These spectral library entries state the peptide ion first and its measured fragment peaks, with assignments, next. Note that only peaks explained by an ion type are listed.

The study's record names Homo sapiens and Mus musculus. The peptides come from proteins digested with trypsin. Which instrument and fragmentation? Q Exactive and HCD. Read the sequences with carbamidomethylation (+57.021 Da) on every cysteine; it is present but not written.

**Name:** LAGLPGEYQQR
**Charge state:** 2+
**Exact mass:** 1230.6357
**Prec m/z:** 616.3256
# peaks
mass=86.097 | height=69 | ion=imm L/I
mass=101.072 | height=9 | ion=imm Q
mass=102.055 | height=16 | ion=imm E
mass=136.076 | height=22 | ion=imm Y
mass=157.134 | height=12 | ion=a2
mass=175.119 | height=25 | ion=y1
mass=185.129 | height=21 | ion=b2
mass=242.150 | height=70 | ion=b3
mass=284.123 | height=4 | ion=int(PGE)
mass=327.239 | height=27 | ion=a4
mass=355.235 | height=4 | ion=b4
mass=439.212 | height=35 | ion=y7 2+
mass=594.300 | height=7 | ion=y4
mass=780.360 | height=11 | ion=y6
mass=860.396 | height=6 | ion=y7-NH3
mass=877.416 | height=100 | ion=y7
mass=1047.516 | height=7 | ion=y9
P(correct): 0.99

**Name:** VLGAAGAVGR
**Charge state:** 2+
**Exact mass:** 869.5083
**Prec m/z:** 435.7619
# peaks
mass=72.082 | height=62 | ion=imm V
mass=86.097 | height=100 | ion=imm L/I
mass=112.087 | height=4 | ion=imm R-NH3
mass=158.092 | height=4 | ion=y1-NH3
mass=175.119 | height=24 | ion=y1
mass=185.165 | height=55 | ion=a2
mass=200.103 | height=2 | ion=int(GAA)
mass=213.160 | height=17 | ion=b2
mass=228.134 | height=3 | ion=int(GAV)
mass=242.150 | height=4 | ion=int(LGA)
mass=270.180 | height=7 | ion=b3
mass=331.210 | height=2 | ion=y3
mass=402.247 | height=2 | ion=y4
mass=459.267 | height=13 | ion=y5
mass=530.308 | height=14 | ion=y6
mass=601.341 | height=4 | ion=y7
mass=658.363 | height=55 | ion=y8
mass=771.443 | height=8 | ion=y9
P(correct): 0.99

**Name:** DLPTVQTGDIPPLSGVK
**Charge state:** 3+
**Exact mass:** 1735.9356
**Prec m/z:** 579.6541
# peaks
mass=129.102 | height=34 | ion=y1-H2O
mass=130.087 | height=20 | ion=y1-NH3
mass=147.113 | height=21 | ion=y1
mass=187.107 | height=4 | ion=y4-NH3 2+
mass=201.123 | height=86 | ion=a2
mass=229.119 | height=16 | ion=b2
mass=240.134 | height=4 | ion=int(LSG-H2O)
mass=258.146 | height=3 | ion=int(LSG)
mass=274.104 | height=4 | ion=int(TGD)
mass=286.140 | height=11 | ion=int(GDI)
mass=349.216 | height=37 | ion=y7 2+
mass=390.236 | height=9 | ion=y4
mass=395.228 | height=4 | ion=int(PPLS)
mass=409.208 | height=9 | ion=b4-H2O
mass=508.276 | height=10 | ion=b5-H2O
mass=600.373 | height=41 | ion=y6
mass=679.420 | height=4 | ion=y7-H2O
mass=697.425 | height=100 | ion=y7
mass=810.506 | height=4 | ion=y8
mass=982.567 | height=4 | ion=y10
mass=1083.606 | height=4 | ion=y11
P(correct): 0.99